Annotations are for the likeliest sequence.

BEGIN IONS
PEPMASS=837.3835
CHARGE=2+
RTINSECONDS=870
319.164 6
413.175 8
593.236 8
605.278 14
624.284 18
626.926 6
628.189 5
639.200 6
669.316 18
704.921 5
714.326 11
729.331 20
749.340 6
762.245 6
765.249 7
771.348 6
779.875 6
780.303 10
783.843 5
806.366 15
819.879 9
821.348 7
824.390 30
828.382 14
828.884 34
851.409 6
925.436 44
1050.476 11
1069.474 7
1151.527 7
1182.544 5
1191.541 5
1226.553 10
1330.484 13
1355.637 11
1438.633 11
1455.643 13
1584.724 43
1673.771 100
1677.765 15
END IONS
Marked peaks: 319.164 = y3; 605.278 = y6; 624.284 = b6; 669.316 = b14-H2O^2; 749.340 = y8; 806.366 = b8-H2O; 824.390 = b8; 828.382 = parent-H2O^2; 828.884 = parent-NH3^2; 925.436 = b9; 1069.474 = b11; 1355.637 = b14; 1438.633 = b15-H2O; 1584.724 = b16; 1673.771 = parent
Peptide: AHQTGETVTGSGTQTQA, probability 70% / other, probability 30%
Measured neutral mass: 1672.752 Da

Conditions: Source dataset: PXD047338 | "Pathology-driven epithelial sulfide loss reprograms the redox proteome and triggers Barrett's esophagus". Taxon: Homo sapiens. Conditions of this sample: material: esophageal biopsy. Protease: trypsin. Spectrometer: timsTOF Pro 2.